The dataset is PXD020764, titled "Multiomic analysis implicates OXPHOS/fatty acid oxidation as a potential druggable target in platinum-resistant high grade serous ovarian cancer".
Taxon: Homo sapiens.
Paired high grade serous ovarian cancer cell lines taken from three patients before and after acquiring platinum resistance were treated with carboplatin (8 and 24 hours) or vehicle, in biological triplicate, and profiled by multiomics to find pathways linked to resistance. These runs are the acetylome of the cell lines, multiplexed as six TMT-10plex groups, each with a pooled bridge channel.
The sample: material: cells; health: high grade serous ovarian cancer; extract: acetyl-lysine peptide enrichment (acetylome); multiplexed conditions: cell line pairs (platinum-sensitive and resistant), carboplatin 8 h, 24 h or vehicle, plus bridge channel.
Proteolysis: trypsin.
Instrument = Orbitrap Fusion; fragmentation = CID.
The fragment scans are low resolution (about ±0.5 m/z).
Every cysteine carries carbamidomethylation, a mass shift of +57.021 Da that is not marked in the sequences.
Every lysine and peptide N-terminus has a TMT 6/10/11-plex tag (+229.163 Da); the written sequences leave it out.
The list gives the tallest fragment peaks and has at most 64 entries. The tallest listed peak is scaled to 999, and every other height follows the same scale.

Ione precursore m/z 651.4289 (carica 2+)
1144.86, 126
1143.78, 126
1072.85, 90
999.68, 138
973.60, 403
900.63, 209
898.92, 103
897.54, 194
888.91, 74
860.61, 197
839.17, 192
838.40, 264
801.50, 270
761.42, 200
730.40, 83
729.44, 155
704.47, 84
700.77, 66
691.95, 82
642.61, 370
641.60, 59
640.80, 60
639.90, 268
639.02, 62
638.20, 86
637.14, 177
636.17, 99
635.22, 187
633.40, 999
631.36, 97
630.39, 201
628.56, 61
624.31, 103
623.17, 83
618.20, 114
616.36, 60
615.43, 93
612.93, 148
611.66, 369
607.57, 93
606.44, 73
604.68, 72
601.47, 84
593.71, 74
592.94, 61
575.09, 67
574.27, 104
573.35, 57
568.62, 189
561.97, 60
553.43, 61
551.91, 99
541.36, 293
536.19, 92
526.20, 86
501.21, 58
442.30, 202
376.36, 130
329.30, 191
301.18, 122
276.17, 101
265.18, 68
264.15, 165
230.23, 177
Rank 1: VLVLFVVQR (very strong)
Modified residues: only the fixed ones
Chemical formula: C60[13C]4H109N14[15N]O13
Mass error: -0.1 ppm
Cleavages seen: 6 of 8
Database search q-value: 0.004
Order taken from the database: L4-F5, Q8-R9
Fragment matches: 301.18 a1; 329.30 b1; 442.30 b2; 501.21 y4; 541.36 b3; 642.61 parent-H2O^2+; 761.42 y6; 801.50 b5; 860.61 y7; 900.63 b6; 973.60 y8; 999.68 b7